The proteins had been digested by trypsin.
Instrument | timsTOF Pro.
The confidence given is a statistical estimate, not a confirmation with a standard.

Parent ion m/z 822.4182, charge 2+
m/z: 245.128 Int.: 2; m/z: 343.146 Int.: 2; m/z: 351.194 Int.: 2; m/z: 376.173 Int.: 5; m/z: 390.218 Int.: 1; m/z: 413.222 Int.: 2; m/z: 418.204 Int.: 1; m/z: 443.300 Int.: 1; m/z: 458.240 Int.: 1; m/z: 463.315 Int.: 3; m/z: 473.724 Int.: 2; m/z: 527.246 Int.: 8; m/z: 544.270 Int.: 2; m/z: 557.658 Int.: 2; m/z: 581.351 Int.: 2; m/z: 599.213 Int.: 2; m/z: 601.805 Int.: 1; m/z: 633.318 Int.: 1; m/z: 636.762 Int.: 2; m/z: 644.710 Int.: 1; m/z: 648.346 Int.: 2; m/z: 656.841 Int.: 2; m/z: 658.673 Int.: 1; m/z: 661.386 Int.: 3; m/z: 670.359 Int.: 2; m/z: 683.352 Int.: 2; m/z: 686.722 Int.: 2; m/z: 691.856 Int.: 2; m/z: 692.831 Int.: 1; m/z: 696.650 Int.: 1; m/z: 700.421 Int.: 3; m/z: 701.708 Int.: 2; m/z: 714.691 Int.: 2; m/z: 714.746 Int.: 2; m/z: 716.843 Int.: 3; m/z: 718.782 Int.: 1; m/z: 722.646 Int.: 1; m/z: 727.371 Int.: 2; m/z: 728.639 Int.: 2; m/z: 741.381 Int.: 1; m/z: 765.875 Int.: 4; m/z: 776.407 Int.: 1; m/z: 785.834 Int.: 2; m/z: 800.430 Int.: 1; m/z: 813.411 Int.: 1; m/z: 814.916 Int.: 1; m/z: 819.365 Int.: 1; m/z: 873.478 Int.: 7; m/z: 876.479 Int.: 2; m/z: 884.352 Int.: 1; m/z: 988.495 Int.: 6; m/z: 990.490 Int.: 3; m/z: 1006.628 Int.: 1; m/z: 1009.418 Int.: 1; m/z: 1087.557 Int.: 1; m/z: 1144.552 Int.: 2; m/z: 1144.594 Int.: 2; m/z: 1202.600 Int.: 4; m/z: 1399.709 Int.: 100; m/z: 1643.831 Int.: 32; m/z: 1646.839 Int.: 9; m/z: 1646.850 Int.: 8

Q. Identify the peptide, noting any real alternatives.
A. IMPTGGVDPDEASVKK
Conf.: 99%

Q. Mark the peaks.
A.
245.13: b2
443.30: y4-18
527.25: PTGGVD internal
661.39: y6
691.86: y14-17^2+
765.88: y15^2+
776.41: y7
813.41: precursor-18^2+
873.48: y8
988.50: y9
1087.56: y10
1144.59: y11
1399.71: y14
1643.83: precursor